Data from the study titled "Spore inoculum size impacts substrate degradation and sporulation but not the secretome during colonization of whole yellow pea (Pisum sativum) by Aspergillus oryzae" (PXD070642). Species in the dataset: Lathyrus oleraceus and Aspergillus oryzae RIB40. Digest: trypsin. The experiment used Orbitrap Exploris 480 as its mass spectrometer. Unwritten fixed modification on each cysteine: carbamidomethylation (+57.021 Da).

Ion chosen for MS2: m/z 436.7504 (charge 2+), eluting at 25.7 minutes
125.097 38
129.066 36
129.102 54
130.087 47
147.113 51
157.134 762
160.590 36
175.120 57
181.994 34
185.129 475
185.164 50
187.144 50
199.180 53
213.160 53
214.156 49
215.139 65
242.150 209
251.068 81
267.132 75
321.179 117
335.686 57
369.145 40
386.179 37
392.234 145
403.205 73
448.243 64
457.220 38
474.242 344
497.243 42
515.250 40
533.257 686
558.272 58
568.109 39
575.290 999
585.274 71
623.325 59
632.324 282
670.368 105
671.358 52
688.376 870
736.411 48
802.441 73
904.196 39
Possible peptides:
1. ALLTANNR (99%)
Modified residues: none | Monoisotopic mass: 871.4876 Da | Explained intensity: 59% | Bond coverage: 5 of 7 | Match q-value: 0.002 | Protein's organism: Aspergillus oryzae | Neutral mass: 871.486 Da | Peptide ends: one end was not made by the enzyme
Fragment annotation: {"y5": 575.290, "y6": 688.376, "a2": 157.134, "b2": 185.129, "y4": 474.242, "y6-H2O": 670.368, "y3": 403.205, "LT internal": 215.139, "y6-H2O²⁺": 335.686, "y1": 175.120, "LT-CO internal": 187.144, "y4-NH3": 457.220, "y3-NH3": 386.179}